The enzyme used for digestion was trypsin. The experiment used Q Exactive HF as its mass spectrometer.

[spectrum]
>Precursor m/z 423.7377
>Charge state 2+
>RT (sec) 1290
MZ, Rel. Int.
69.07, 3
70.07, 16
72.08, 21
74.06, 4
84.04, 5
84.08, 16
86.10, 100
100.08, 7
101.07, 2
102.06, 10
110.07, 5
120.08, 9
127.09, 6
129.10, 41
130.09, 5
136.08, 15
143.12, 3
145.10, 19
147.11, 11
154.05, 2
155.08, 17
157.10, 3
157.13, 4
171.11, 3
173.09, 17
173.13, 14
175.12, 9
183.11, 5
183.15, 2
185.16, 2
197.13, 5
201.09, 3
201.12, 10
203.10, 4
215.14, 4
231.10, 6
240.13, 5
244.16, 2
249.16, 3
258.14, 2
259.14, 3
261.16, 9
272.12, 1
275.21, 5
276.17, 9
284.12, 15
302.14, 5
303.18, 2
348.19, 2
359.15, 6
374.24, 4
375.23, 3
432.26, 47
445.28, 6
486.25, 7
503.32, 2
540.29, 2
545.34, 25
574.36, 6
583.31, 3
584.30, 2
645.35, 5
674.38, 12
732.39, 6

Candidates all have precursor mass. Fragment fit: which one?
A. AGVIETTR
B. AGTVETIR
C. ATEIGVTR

Candidate C: ATEIGVTR.

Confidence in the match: near certain
Matched peaks:
72.08	Imm-V
74.06	Imm-T
84.04	Imm-E-H2O
86.10	Imm-L/I
102.06	Imm-E
129.10	internal GV-CO
143.12	internal IG-CO
145.10	a2
155.08	b2-H2O
157.10	internal GV
171.11	internal IG
173.09	b2
173.13	internal VT-CO
175.12	y1
183.11	internal VT-H2O
201.12	internal VT
203.10	internal TE-CO
231.10	internal TE
240.13	internal GVT-H2O
258.14	internal GVT
259.14	y2-NH3
276.17	y2
284.12	b3-H2O
302.14	b3
375.23	y3
432.26	y4
545.34	y5
674.38	y6